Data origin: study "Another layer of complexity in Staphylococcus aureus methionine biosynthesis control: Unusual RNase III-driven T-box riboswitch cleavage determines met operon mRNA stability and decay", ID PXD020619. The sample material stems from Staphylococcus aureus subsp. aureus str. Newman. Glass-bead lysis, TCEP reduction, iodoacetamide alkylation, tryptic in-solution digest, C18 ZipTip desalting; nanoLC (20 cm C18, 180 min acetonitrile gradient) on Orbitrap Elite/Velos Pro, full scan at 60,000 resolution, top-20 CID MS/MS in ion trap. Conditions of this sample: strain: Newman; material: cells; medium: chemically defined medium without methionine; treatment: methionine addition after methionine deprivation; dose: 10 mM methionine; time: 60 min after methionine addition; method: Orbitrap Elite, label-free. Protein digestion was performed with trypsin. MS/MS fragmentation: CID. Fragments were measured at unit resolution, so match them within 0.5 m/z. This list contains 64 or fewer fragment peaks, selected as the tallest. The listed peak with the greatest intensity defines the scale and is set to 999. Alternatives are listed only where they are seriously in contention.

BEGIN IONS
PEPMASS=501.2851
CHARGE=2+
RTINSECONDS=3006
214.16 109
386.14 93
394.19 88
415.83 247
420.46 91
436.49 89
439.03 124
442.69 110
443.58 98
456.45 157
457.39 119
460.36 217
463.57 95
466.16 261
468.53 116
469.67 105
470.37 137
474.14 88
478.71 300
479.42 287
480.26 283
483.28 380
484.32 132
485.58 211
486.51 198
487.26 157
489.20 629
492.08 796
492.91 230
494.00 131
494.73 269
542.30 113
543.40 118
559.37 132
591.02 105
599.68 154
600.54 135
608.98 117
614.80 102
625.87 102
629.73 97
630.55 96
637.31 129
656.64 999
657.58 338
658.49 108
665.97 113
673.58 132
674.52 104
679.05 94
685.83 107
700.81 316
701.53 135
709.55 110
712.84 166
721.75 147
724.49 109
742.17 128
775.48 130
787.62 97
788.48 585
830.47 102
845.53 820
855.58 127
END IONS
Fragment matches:
- y4, 460.36
- y5 +V, 559.37
- y6 +N, 673.58
- y7 +D, 788.48
- y8 +G, 845.53
- b2 +(cam)-VG, 214.16
- b5 +DNV, 542.30
- b8 +SLI, 855.58
- b7-H2O, 724.49
- precursor-H2O^2, 492.08
Best hit: (cam)-VGDNVSLIK
Est. probability: 85%
Close rivals: other, 15%
Elemental formula: C43H76N12O15; Calculated mass: 1000.5553 Da; Error: +0.3 ppm; Backbone bonds with an ion: 6 of 8; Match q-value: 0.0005; Protein: Large ribosomal subunit assembly factor BipA (bipA, A0A0H3KC48); Protein positions: 236-244; Protein's organism: Staphylococcus aureus; Measured neutral mass: 1000.556 Da